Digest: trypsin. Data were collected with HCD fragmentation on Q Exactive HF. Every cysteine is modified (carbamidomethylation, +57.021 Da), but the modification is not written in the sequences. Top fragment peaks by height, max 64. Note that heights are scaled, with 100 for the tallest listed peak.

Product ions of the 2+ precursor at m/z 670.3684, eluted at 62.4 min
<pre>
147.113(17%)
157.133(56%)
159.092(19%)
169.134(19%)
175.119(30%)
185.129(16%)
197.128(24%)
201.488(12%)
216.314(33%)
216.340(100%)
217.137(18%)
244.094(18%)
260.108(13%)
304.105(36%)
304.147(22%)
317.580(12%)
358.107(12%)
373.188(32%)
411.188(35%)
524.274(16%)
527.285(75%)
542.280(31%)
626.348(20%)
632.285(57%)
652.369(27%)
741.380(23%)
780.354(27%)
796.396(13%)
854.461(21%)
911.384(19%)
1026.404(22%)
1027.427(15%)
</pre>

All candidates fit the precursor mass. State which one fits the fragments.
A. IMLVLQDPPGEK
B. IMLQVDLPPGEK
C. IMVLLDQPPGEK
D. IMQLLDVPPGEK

Option: D; peptide: IMQLLDVPPGEK. b and y ions matched: 2 for A, 3 for B, 2 for C and 6 for D.

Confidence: confident
Peak annotations: 147.11 [y1], 217.14 [a2], 373.19 [b3], 527.29 [y5], 626.35 [y6], 741.38 [y7], 854.46 [y8]